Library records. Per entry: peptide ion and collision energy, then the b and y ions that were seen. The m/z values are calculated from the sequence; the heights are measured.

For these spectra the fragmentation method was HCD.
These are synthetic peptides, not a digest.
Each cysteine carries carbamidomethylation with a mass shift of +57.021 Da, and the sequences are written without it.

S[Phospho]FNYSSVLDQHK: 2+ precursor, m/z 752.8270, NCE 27
913.474	100 y8
1076.537	76 y9
826.442	46 y7
640.341	39 y5
595.794	29 y10++
527.257	28 y4
739.410	22 y6
429.117	20 b3
412.230	15 y3
284.172	13 y2
538.772	13 y9++
669.328	13 y11++
315.074	11 b2
1190.580	11 y10
592.180	9 b4
147.113	8 y1
457.241	2 y8++
679.212	2 b5

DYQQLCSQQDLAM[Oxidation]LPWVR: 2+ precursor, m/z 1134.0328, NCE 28
557.319	100 y4
670.404	25 y5
648.299	23 b5
535.215	22 b4
888.476	22 y7
817.439	18 y6
175.119	16 y1
1116.587	13 y9
1244.646	13 y10
1459.736	13 y12
407.156	12 b3
1619.767	12 y13
1001.560	9 y8
274.187	7 y2
808.329	7 b6
1372.704	6 y11
279.098	5 b2
460.267	5 y3
1023.420	4 b8
895.361	3 b7
1151.479	3 b9
1450.627	3 b12
1732.851	3 y14
930.958	2 y15++
994.988	2 y16++
1266.505	2 b10
1379.590	2 b11
1597.662	2 b13
1710.746	2 b14

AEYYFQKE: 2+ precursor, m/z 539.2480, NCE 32
201.087	100 b2
551.282	81 y4
877.409	73 y6
276.155	66 y2
714.346	57 y5
404.214	31 y3
364.150	24 b3
439.208	20 y6++
148.060	10 y1
1006.452	7 y7
357.676	3 y5++

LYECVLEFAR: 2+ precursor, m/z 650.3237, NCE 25
1023.493	100 y8
635.351	71 y5
277.155	67 b2
894.450	60 y7
522.267	42 y4
734.420	34 y6
393.224	28 y3
593.782	21 y9++
406.197	20 b3
512.250	17 y8++
246.156	12 y2
665.296	11 b5
1186.556	11 y9
566.228	9 b4
175.119	8 y1
447.729	6 y7++
778.380	4 b6
907.423	2 b7

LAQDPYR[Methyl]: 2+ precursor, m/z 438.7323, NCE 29
449.251	100 y3
692.336	41 y5
763.373	30 y6
564.278	29 y4
185.128	20 b2
189.135	12 y1
352.198	4 y2
313.187	3 b3
346.672	3 y5++
428.214	2 b4

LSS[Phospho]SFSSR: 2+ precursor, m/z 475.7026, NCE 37
496.251	100 y4
349.183	68 y3
583.283	56 y5
175.119	55 y1
201.123	17 b2
262.151	10 y2

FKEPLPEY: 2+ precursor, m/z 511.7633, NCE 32
408.177	100 y3
182.081	80 y1
615.350	58 b5
405.213	34 b3
276.171	24 b2
502.266	21 b4
841.445	15 b7
311.124	9 y2
356.705	9 b6++
875.451	9 y7
712.403	5 b6
618.313	4 y5
521.261	3 y4
251.637	2 b4++
421.226	2 b7++
747.356	1 y6

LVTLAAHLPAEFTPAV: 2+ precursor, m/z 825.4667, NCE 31
286.176	100 y3
819.509	51 b8
1364.757	23 b13
706.425	20 b7
1116.641	14 b11
387.224	12 y4
1263.710	10 b12
189.123	9 y2
213.160	5 b2
569.366	5 b6
558.824	4 b11++
987.599	4 b10
314.207	3 b3
682.882	3 b13++
731.409	2 b14++
768.925	2 y15++
1152.605	2 y11

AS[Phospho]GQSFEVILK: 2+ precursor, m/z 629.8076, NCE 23
835.492	100 y7
147.113	41 y1
260.197	41 y2
748.460	41 y6
601.392	31 y5
373.281	27 y3
1020.572	23 y9
239.043	18 b2
424.123	16 b4
472.349	16 y4
963.551	13 y8
482.279	8 y8++